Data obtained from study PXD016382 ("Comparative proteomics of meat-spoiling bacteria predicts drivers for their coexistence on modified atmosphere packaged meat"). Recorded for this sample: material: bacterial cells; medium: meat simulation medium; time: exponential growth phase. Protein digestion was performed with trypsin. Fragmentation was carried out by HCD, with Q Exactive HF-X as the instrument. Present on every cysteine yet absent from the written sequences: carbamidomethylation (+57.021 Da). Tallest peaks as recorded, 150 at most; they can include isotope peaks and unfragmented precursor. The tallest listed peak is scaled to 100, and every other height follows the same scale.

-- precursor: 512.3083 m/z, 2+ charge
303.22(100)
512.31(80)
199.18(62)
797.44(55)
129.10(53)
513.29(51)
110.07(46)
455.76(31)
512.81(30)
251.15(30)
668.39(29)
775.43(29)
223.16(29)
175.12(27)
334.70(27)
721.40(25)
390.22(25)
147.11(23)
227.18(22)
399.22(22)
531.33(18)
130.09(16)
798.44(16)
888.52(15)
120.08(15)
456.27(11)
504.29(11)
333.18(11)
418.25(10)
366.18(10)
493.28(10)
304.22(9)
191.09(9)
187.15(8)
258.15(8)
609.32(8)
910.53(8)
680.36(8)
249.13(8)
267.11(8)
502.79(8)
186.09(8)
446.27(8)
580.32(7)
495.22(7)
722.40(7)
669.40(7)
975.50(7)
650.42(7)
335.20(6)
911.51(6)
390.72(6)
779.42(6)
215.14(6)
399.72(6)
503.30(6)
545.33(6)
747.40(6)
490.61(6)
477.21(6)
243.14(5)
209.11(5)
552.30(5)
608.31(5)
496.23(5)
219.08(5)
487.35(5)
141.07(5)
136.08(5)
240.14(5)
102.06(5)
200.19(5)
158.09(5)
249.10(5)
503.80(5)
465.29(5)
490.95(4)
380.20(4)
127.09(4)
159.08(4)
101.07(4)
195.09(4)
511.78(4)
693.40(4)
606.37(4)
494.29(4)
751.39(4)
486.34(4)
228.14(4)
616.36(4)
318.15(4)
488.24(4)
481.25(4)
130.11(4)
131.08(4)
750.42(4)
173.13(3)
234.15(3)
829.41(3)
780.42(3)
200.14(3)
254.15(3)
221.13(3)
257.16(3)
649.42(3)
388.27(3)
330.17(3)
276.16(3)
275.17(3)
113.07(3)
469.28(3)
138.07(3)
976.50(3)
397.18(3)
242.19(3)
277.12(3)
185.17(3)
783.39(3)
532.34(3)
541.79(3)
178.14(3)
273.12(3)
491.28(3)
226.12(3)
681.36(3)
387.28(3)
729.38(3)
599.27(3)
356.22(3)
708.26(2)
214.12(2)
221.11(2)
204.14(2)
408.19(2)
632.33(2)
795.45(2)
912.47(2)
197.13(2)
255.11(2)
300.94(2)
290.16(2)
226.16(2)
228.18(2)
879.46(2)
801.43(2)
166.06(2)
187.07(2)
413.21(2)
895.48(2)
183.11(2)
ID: IIEHLDKR, very strong, 99%
Modifications: none; Molecular formula: C45H78N14O13; Explained intensity: 59%; Backbone bonds with an ion: 7 of 7; Observed mass: 1022.602 Da; Cleavage: one end was not made by the enzyme
Peak labels:
mz,ion
102.06,immonium E
110.07,immonium H
158.09,y1-NH3
175.12,y1
199.18,a2
200.19,a2 13C
215.14,int. IE-CO
223.16,int. HL-CO
227.18,b2
228.18,b2 13C
243.14,int. IE
249.10,int. EH-H2O
251.15,int. HL
257.16,y4-H2O 2+
267.11,int. EH
303.22,y2
304.22,y2 13C
334.70,y5 2+
335.20,y5 2+ 13C
356.22,b3
366.18,int. HLD
390.22,y6-H2O 2+
390.72,y6-H2O 2+ 13C
399.22,y6 2+
399.72,y6 2+ 13C
418.25,y3
455.76,y7 2+
456.27,y7 2+ 13C
465.29,a4
493.28,b4
494.29,b4 13C
503.30,parent-H2O 2+
503.80,parent-H2O 2+ 13C
512.31,parent 2+
512.81,parent 2+ 13C
531.33,y4
532.34,y4 13C
606.37,b5
668.39,y5
669.40,y5 13C
693.40,a6
721.40,b6
722.40,b6 13C
779.42,y6-H2O
780.42,y6-H2O 13C
797.44,y6
798.44,y6 13C
910.53,y7